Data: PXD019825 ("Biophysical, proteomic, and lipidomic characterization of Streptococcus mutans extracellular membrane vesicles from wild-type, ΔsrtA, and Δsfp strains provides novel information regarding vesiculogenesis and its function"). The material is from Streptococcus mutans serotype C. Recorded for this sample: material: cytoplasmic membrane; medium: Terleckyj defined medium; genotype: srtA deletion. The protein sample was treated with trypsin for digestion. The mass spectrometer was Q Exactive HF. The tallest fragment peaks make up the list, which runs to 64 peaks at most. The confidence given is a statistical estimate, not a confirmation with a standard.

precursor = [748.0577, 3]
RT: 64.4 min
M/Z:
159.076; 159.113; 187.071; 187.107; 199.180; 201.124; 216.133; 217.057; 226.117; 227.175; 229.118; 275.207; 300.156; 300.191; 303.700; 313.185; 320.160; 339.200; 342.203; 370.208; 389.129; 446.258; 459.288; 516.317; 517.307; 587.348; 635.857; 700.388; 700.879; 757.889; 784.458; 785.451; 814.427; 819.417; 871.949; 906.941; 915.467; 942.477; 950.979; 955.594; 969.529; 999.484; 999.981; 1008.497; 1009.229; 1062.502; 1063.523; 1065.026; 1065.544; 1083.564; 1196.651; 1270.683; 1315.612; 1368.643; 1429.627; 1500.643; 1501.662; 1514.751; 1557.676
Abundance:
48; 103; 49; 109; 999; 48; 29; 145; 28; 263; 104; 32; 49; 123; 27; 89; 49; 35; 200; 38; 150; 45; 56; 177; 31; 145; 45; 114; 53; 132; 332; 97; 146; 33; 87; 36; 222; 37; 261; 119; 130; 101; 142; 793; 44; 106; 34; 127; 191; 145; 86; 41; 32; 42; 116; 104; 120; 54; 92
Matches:
* IIDASDIDEAEDRVIAGPSKK - 0.99
Precursor error: +1.1 ppm
Intensity explained: 68%
Bond coverage: 14 of 20
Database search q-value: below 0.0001
Source protein: ATP-dependent zinc metalloprotease FtsH (ftsH, A0AAX1K1F0)
Location: 413-433
Organism: Streptococcus mutans
Annotation: y2 at 275.207 | y4 at 459.288 | y5 at 516.317 | y6 at 587.348 | y9 at 955.594 | y12^2+ at 635.857 | y13^2+ at 700.388 | y14 at 1514.751 | y14^2+ at 757.889 | y15^2+ at 814.427 | y16^2+ at 871.949 | y17^2+ at 915.467 | y18^2+ at 950.979 | y19^2+ at 1008.497 | y20^2+ at 1065.026 | b2 at 227.175 | b3 at 342.203 | y17-NH3^2+ at 906.941 | y18-NH3^2+ at 942.477 | y19-H2O^2+ at 999.484 | y19-NH3^2+ at 999.981 | b15-H2O^2+ at 819.417 | a2 at 199.180 | internal AS at 159.076 | internal DA at 187.071 | internal ID-CO at 201.124 | internal SK at 216.133 | internal AGP at 226.117 | internal ID at 229.118 | internal IDA at 300.156 | internal PSK at 313.185 | internal IAGP at 339.200 | internal GPSK at 370.208 | internal DASD at 389.129